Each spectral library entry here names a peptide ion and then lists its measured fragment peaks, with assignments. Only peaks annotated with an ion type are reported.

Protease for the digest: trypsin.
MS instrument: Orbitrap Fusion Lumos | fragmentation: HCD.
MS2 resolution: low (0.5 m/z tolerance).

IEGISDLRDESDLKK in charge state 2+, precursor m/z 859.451
BEGIN PEAKS
215.20  126 a2+
243.10  158 b2+
275.20  148 y2+
300.15  185 b3+
385.17  104 a4+
388.35  152 y3+
486.26  65 y4-NH3+
503.35  73 y4+
552.48  121 y9++
738.65  222 y13++
803.15  118 y14++
850.61  512 precursor-H2O++
999.48  95 b9+
1103.61  101 y9+
1201.61  85 y10-NH3+
1305.72  119 y11+
1330.67  1000 b12+
1331.74  367 b12+ isotope
1415.75  65 a13+
1443.72  395 b13+
1444.75  245 b13+ isotope
1475.85  120 y13+
1476.82  99 y13+ isotope
1571.82  165 b14+
1572.82  88 b14+ isotope
END PEAKS
ID confidence: almost certain, 99%

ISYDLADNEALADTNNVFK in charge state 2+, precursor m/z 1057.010
BEGIN PEAKS
201.13  291 b2+
294.20  309 y2+
461.22  210 b4-H2O+
479.18  769 b4+
480.19  242 b4+ isotope
507.48  239 y4+
564.30  182 a5+
592.31  138 b5+
621.48  402 y5+
722.41  430 y6+
837.53  446 y7+
838.40  232 y7+ isotope
908.48  1000 y8+
909.48  521 y8+ isotope
1021.53  485 y9+
1022.50  402 y9+ isotope
1092.58  765 y10+
1093.65  377 y10+ isotope
1221.62  321 y11+
1222.59  290 y11+ isotope
1335.72  302 y12+
1336.77  217 y12+ isotope
1450.76  580 y13+
1451.68  352 y13+ isotope
1521.74  573 y14+
1522.78  438 y14+ isotope
END PEAKS
ID confidence: almost certain, 99%